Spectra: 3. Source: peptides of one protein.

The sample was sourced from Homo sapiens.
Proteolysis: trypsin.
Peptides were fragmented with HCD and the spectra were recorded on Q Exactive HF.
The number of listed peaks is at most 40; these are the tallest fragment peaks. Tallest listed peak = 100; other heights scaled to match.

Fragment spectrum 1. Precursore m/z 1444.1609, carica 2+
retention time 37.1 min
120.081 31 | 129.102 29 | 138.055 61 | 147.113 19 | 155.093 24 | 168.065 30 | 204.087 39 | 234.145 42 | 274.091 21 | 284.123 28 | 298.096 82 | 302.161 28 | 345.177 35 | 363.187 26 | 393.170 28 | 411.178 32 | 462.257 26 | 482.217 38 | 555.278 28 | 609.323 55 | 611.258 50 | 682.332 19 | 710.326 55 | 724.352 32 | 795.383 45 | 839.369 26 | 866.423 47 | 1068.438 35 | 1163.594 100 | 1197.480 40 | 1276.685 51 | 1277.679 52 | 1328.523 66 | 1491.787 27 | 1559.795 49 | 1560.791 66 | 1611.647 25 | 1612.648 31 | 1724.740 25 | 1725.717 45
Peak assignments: 147.113: y1+; 234.145: y2+; 363.187: y3+; 462.257: y4+; 609.323: y5+; 724.352: y6+; 795.383: y7+; 866.423: y8+; 1163.594: y11+; 1276.685: y12+; 1559.795: y15+; 298.096: b2+; 411.178: b3+; 482.217: b4+; 611.258: b5+; 710.326: b6+; 839.369: b7+; 1068.438: b9+; 1197.480: b10+; 1328.523: b11+; 1611.647: b14+; 1724.740: b15+; 129.102: y1-H2O+; 345.177: y3-H2O+; 393.170: b3-H2O+; 682.332: a6+; 284.123: internal-PAD; 555.278: internal-PSLAAD; 120.081: immonium F; 1277.679: y12+ M+1; 1560.791: y15+ M+1; 1612.648: b14+ M+1
Peptide: HC[Carbamidomethyl]IAEVENDEMPADLPSLAADFVESK - confident

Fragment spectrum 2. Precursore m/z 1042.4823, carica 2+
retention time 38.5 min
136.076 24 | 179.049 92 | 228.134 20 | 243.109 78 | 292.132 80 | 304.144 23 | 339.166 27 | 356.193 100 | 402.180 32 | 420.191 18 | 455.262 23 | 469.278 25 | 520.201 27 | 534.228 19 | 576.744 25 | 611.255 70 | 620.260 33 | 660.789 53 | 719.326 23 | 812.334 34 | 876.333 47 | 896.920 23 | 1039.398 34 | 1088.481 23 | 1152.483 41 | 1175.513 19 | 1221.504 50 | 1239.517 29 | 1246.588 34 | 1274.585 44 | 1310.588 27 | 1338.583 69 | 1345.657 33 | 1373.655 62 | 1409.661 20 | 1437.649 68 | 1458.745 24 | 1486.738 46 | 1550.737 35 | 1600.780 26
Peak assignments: 179.049: y1+; 292.132: y2+; 420.191: y3+; 304.144: b2+; 876.333: b7+; 1039.398: b8+; 520.201: b8++; 1152.483: b9+; 576.744: b9++; 1239.517: b10+; 620.260: b10++; 1338.583: b11+; 1437.649: b12+; 719.326: b12++; 1550.737: b13+; 896.920: b15++; 402.180: y3-H2O+; 812.334: b7-CH4SO+; 1088.481: b9-CH4SO+; 1175.513: b10-CH4SO+; 1221.504: b10-H2O+; 611.255: b10-H2O++; 1274.585: b11-CH4SO+; 660.789: b11-H2O++; 1373.655: b12-CH4SO+; 1486.738: b13-CH4SO+; 1600.780: b14-CH4SO+; 1310.588: a11+; 1409.661: a12+; 228.134: internal-LN; 243.109: internal-NQ; 356.193: internal-LNQ; 455.262: internal-VLNQ; 469.278: internal-LNQL; 136.076: immonium Y
Peptide: RM[Oxidation]PC[Carbamidomethyl]AEDYLSVVLNQLC[Carbamidomethyl] - confident

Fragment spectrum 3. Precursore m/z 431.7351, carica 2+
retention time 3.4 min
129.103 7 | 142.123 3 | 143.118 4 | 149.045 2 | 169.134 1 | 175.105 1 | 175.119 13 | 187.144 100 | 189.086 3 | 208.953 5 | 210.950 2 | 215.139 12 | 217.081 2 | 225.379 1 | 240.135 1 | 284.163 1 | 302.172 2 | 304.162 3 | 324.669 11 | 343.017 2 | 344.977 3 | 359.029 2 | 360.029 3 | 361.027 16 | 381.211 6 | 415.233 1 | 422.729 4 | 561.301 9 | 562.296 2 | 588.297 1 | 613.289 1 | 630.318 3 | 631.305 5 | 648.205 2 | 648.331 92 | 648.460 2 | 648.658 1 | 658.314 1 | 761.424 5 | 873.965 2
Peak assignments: 175.119: y1+; 304.162: y2+; 561.301: y4+; 648.331: y5+; 324.669: y5++; 381.211: y6++; 215.139: b2+; 302.172: b3+; 415.233: y3-NH3+; 630.318: y5-H2O+; 631.305: y5-NH3+; 284.163: b3-H2O+; 187.144: a2+; 422.729: p-H2O++; 189.086: internal-SE-CO; 217.081: internal-SE
Peptide: TLSEKER - confident

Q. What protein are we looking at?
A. Albumin (ALB, P02768).

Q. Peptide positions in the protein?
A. HCIAEVENDEMPADLPSLAADFVESK (312-337), RMPCAEDYLSVVLNQLC (469-485), TLSEKER (539-545).

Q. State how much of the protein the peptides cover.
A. Together they cover 50 out of 609 residues (8%).